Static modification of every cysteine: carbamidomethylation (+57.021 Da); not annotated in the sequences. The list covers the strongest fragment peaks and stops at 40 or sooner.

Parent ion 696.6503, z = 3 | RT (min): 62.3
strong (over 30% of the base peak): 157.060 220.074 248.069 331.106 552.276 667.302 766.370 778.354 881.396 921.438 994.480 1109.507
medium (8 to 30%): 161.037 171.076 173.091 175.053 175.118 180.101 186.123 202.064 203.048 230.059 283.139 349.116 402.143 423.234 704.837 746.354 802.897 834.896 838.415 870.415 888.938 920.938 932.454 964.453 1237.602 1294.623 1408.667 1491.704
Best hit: CSTALM(ox)NGKDLDVDETFR
Probability correct: 99%
Formula: C85H138N24O33S2
Monoisotopic mass: 2086.9300 Da
Cleavages seen: 16 of 17
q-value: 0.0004
Protein match: Sodium/potassium-transporting ATPase subunit alpha (A4LAB2)
Location: 523-540
Order not fixed by the main ion series: T16-F17
Peak assignments: int(TA) at 173.091 | y1+ at 175.118 | int(GK) at 186.123 | a2+ at 220.074 | b2-H2O+ at 230.059 | b2+ at 248.069 | b3-H2O+ at 331.106 | b3+ at 349.116 | b4-H2O+ at 402.143 | y3+ at 423.234 | y4+ at 552.276 | y5+ at 667.302 | y12++ at 704.837 | y13-CH4SO++ at 746.354 | y6+ at 766.370 | y13++ at 778.354 | y14-CH4SO++ at 802.897 | y14++ at 834.896 | y15-CH4SO++ at 838.415 | y15++ at 870.415 | y7+ at 881.396 | y16-CH4SO++ at 888.938 | y16++ at 920.938 | y16++ isotope at 921.438 | y17-CH4SO++ at 932.454 | y17++ at 964.453 | y8+ at 994.480 | y9+ at 1109.507 | y10+ at 1237.602 | y11+ at 1294.623 | y12+ at 1408.667 | y13-CH4SO+ at 1491.704

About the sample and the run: Species listed for the study: Homo sapiens and Doryteuthis pealeii. Proteins were proteolysed with trypsin. Peptides were fragmented with HCD and the spectra were recorded on Orbitrap Exploris 480.